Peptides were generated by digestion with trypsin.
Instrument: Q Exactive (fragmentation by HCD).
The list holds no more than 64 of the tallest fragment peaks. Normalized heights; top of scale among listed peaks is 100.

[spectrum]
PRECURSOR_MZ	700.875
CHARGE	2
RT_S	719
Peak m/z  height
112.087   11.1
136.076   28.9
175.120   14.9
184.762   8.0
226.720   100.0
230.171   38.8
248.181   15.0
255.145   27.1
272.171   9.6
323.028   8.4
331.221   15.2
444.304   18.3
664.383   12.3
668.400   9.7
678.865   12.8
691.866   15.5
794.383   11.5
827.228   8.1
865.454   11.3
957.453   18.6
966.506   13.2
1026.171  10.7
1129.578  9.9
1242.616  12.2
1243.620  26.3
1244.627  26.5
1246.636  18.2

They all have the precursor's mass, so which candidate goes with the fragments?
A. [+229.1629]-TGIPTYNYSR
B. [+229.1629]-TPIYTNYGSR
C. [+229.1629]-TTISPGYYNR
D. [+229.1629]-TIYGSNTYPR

D, sequence [+229.1629]-TIYGSNTYPR.

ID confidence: 90%
Matched peaks:
112.087	immonium R-NH3
136.076	immonium Y
175.120	y1
230.171	intact tag
255.145	y2-NH3
272.171	y2
331.221	b1
444.304	b2
664.383	b4
691.866	prec-H2O(2+)
794.383	y7
865.454	b6
957.453	y8
966.506	b7
1129.578	b8